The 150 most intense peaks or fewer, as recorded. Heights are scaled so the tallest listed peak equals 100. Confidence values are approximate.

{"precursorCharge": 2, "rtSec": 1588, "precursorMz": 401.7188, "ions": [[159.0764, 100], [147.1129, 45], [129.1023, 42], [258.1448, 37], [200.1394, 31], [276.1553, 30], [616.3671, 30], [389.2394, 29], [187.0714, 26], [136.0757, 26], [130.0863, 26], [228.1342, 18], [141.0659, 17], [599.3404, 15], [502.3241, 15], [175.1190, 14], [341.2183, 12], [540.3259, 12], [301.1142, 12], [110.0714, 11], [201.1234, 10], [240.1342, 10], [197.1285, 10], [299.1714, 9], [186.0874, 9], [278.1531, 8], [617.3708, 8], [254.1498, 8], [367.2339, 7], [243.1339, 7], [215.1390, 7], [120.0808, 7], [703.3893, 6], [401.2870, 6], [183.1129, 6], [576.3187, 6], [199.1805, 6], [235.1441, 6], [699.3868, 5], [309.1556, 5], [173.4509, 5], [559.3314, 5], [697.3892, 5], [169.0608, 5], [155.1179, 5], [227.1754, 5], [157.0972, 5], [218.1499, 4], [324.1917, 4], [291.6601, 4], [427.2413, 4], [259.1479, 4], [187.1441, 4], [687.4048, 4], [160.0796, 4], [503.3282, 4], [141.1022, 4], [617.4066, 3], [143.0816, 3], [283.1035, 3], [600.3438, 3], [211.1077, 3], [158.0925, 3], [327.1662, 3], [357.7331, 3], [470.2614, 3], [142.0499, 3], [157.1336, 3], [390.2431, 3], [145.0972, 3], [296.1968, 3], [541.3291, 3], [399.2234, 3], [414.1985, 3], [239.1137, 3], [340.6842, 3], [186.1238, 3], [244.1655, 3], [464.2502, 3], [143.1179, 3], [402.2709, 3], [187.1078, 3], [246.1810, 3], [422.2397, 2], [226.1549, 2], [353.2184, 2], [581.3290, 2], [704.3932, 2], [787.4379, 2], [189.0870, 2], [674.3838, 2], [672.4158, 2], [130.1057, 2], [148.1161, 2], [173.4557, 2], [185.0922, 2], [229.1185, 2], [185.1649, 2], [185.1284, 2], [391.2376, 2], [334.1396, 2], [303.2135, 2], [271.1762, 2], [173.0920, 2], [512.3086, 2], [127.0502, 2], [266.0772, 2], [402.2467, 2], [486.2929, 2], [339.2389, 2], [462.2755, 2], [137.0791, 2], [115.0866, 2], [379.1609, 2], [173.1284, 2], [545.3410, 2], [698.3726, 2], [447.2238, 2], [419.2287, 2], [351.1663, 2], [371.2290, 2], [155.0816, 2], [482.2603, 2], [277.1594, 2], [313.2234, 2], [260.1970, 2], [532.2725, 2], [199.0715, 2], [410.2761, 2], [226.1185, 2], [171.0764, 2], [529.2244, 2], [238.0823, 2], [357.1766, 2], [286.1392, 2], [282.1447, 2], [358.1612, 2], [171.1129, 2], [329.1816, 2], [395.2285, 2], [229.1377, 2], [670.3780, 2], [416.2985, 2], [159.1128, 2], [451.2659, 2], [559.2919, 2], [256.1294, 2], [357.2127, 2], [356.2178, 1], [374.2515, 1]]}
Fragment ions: y1-18 = 129.1023, y1-17 = 130.0863, y1-18 isotope = 130.1057, y1 = 147.1129, y1 isotope = 148.1161, internal AN-28 = 158.0925, a2 = 159.0764, a2 isotope = 160.0796, b2-18 = 169.0608, internal AN = 186.0874, b2 = 187.0714, internal LL-28 = 199.1805, internal NL-28 = 200.1394, internal LE-28 = 215.1390, internal LL = 227.1754, internal NL = 228.1342, internal NL isotope = 229.1377, internal LE = 243.1339, y2-18 = 258.1448, y2-18 isotope = 259.1479, y2 = 276.1553, y2 isotope = 277.1594, b3-18 = 283.1035, internal ANL = 299.1714, b3 = 301.1142, internal NLL = 341.2183, internal LLE = 356.2178, y3-18 = 371.2290, y3 = 389.2394, y3 isotope = 390.2431, b4 = 414.1985, internal NLLE = 470.2614, y4 = 502.3241, y4 isotope = 503.3282, y5-17 = 599.3404, y5-17 isotope = 600.3438, y5 = 616.3671, y5 isotope = 617.3708, y6-17 = 670.3780, y6 = 687.4048
Candidates, best first:
#1 DANLLEK (confidence 0.99)
Mass error: -0.2 ppm | Intensity explained: 58% | Bonds covered: 6 of 6 | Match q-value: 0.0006 | From protein: Arginine decarboxylase (speA, A0AA86AM01) | Species: Sulfurospirillum multivorans | Neutral mass: 801.423 Da | Residues the ladder does not order: none

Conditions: The study covers Sulfurospirillum multivorans and Sulfurospirillum cavolei NBRC 109482. Sample conditions: material: cells; extract: crude extract, short SDS gel cleanup. The digesting enzyme was trypsin. Spectra from Orbitrap Fusion, fragmentation method HCD.